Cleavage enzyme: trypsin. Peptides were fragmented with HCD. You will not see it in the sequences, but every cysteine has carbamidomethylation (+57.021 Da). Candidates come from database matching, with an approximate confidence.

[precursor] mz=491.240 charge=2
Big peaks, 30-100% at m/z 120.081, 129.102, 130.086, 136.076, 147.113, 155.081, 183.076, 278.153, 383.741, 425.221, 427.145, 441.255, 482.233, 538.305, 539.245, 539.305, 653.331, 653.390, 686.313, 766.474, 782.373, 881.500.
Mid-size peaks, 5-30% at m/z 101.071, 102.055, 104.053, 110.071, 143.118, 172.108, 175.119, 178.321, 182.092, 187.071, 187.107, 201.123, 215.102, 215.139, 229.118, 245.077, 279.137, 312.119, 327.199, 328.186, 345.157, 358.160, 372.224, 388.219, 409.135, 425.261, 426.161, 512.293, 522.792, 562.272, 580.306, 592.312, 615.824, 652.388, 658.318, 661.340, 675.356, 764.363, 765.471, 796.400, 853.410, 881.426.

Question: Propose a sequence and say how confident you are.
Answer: QAEDLFMK, secure

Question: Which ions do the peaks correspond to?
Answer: 147.11 (y1), 278.15 (y2), 425.22 (y3), 538.31 (y4), 653.33 (y5), 782.37 (y6), 853.41 (y7), 129.10 (y1-H2O), 130.09 (y1-NH3), 764.36 (y6-H2O), 182.09 (b2-H2O), 183.08 (b2-NH3), 312.12 (b3-NH3), 426.16 (b4-H2O), 427.15 (b4-NH3), 539.25 (b5-H2O), 686.31 (b6-H2O), 101.07 (a1), 172.11 (a2), 482.23 (parent-H2O²⁺), 201.12 (internal DL-CO), 229.12 (internal DL), 245.08 (internal ED), 358.16 (internal EDL), 102.06 (immonium E), 104.05 (immonium M), 120.08 (immonium F)